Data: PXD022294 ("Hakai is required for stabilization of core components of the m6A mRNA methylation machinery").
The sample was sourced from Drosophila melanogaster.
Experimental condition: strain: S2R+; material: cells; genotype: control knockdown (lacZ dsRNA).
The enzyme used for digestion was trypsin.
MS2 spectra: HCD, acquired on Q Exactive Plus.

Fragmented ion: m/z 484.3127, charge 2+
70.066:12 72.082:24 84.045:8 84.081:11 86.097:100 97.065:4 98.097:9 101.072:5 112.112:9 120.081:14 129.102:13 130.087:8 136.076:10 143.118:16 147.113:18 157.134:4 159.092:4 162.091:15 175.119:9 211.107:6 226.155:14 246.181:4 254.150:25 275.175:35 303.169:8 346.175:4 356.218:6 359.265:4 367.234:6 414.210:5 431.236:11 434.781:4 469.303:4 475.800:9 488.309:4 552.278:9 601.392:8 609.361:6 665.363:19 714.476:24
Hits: {"[+26.0157]-VQLIELVK": "90%"}
PTMs: an acetaldehyde adduct on the N-terminus | Calculated monoisotopic mass: 966.6114 Da | Intensity explained: 61% | Cleavages seen: 6 of 7 | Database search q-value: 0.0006 | Source protein: 26S proteasome non-ATPase regulatory subunit 2 (Rpn1, Q9VW54) | Measured neutral mass: 966.611 Da
Annotated peaks:
70.066 12 n/a
72.082 24 imm(V)
84.045 8 imm(E-H2O)
84.081 11 imm(K-NH3)
86.097 100 imm(L/I)
97.065 4 n/a
98.097 9 a1
101.072 5 imm(Q)
112.112 9 n/a
120.081 14 n/a
129.102 13 y1-H2O
130.087 8 y1-NH3
136.076 10 n/a
143.118 16 n/a
147.113 18 y1
157.134 4 n/a
159.092 4 n/a
162.091 15 n/a
175.119 9 n/a
211.107 6 n/a
226.155 14 a2
246.181 4 y2
254.150 25 b2
275.175 35 n/a
303.169 8 n/a
346.175 4 n/a
356.218 6 internal LIE
359.265 4 y3
367.234 6 b3
414.210 5 n/a
431.236 11 n/a
434.781 4 n/a
469.303 4 internal LIEL
475.800 9 precursor-NH3 2+
488.309 4 y4
552.278 9 n/a
601.392 8 y5
609.361 6 b5
665.363 19 n/a
714.476 24 y6